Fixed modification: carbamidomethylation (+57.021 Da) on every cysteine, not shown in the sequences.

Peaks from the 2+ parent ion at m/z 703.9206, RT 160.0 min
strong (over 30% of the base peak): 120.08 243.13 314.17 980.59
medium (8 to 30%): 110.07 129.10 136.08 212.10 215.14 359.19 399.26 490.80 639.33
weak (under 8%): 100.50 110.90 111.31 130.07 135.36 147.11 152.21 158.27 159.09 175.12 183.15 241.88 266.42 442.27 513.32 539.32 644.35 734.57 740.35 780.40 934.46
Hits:
* LEALPGSLLAPLGR: 0.90
Chemical formula: C64H111N17O18 | Calculated monoisotopic mass: 1405.8293 Da | Measured neutral mass: 1405.827 Da | Stretches of unproven order: L1-E2, P5-L9, P11-G13
Annotated peaks: 980.59 (y10) | 314.17 (b3) | 243.13 (b2) | 490.80 (y10++) | 215.14 (a2) | 175.12 (y1) | 539.32 (int(PGSLLA)) | 513.32 (y5) | 442.27 (y4)

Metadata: organism=Macaca mulatta. Recorded for this sample: material: cerebrospinal fluid. The digesting enzyme was trypsin. Peptides were fragmented with HCD and the spectra were recorded on Q Exactive.